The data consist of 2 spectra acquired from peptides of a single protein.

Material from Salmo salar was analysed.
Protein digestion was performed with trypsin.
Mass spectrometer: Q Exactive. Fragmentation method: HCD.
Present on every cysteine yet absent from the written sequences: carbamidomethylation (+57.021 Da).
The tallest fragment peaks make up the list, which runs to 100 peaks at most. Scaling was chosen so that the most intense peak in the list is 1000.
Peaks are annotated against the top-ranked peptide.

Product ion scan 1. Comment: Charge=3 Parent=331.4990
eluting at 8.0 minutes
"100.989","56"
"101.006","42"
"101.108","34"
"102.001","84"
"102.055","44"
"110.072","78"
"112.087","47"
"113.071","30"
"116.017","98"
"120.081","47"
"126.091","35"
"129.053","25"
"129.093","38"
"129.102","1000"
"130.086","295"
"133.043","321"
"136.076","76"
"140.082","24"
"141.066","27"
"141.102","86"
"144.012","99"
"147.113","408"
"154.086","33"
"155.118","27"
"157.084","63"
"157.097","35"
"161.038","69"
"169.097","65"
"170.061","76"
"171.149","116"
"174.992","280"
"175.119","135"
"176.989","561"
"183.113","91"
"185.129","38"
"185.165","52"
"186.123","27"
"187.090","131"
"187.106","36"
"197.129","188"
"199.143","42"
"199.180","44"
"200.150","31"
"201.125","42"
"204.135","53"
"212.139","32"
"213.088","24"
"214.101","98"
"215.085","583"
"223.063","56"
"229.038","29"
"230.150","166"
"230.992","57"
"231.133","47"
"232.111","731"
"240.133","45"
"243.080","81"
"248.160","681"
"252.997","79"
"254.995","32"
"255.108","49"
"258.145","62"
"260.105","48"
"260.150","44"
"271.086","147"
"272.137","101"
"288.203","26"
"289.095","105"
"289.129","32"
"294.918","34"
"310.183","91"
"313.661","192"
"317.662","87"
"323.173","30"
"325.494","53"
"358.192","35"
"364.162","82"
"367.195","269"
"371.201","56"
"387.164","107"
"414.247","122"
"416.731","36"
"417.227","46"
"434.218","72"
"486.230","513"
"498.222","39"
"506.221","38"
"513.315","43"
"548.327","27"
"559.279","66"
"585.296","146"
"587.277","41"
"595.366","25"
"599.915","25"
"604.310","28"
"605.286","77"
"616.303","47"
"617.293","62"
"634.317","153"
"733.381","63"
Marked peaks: 147.113 = y1 | 248.160 = y2 | 260.150 = y4^2+ | 634.317 = y5 | 317.662 = y5^2+ | 733.381 = y6 | 367.195 = y6^2+ | 416.731 = y7^2+ | 260.105 = b2 | 129.102 = y1-H2O | 130.086 = y1-NH3 | 230.150 = y2-H2O | 231.133 = y2-NH3 | 616.303 = y5-H2O | 617.293 = y5-NH3 | 358.192 = y6-H2O^2+ | 364.162 = b6-H2O^2+ | 133.043 = a1 | 232.111 = a2 | 325.494 = precursor-H2O^3+ | 371.201 = internal VDR | 387.164 = internal DRD | 486.230 = internal VDRD | 101.108 = K immonium | 112.087 = R-NH3 immonium
Top hit: CVVDRDTK
Conf.: 99%

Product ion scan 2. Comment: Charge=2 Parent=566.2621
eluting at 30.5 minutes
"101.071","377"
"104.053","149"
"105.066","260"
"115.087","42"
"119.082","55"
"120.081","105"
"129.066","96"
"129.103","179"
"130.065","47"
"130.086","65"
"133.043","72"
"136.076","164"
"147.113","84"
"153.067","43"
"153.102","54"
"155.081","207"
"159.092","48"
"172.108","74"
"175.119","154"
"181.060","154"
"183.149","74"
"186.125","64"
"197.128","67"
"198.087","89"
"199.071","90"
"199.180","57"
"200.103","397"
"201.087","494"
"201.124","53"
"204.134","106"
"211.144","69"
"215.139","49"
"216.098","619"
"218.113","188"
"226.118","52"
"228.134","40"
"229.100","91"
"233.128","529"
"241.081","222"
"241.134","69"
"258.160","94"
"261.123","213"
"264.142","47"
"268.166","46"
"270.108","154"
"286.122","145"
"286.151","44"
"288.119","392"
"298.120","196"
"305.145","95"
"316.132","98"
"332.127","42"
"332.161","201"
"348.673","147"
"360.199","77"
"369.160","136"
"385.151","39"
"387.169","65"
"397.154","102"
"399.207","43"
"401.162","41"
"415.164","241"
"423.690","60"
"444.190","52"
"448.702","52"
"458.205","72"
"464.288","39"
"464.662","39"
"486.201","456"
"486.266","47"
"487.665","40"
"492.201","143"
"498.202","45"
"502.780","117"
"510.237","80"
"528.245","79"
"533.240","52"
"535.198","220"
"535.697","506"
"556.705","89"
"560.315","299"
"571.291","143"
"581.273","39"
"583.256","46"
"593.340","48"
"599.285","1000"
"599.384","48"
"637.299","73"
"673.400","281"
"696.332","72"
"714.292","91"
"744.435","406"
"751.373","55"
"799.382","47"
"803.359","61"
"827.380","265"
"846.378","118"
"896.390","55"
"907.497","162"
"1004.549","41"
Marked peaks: 218.113 = y2 | 305.145 = y3 | 533.240 = y5 | 211.144 = b2 | 268.166 = b3 | 399.207 = b4 | 528.245 = b5 | 599.285 = b6 | 696.332 = b7 | 827.380 = b8 | 200.103 = y2-H2O | 201.087 = y2-NH3 | 288.119 = y3-NH3 | 510.237 = b5-H2O | 581.273 = b6-H2O | 183.149 = a2 | 571.291 = a6 | 799.382 = a8 | 286.122 = internal PGM | 298.120 = internal PMS-H2O | 316.132 = internal PMS | 332.127 = internal MEA | 387.169 = internal APMS | 415.164 = internal PGME | 444.190 = internal PMSQ | 486.201 = internal PGMEA | 583.256 = internal PGMEAP | 101.071 = Q immonium | 104.053 = M immonium
Top hit: IPGMEAPMSQA
Conf.: 99%

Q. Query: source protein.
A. Coagulation factor VIIi (f7i, A0ABM3D8P3).

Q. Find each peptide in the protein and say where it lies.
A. IPGMEAPMSQA (174-184), CVVDRDTK (229-236).

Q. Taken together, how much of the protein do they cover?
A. Coverage = 19/480 residues = 4%.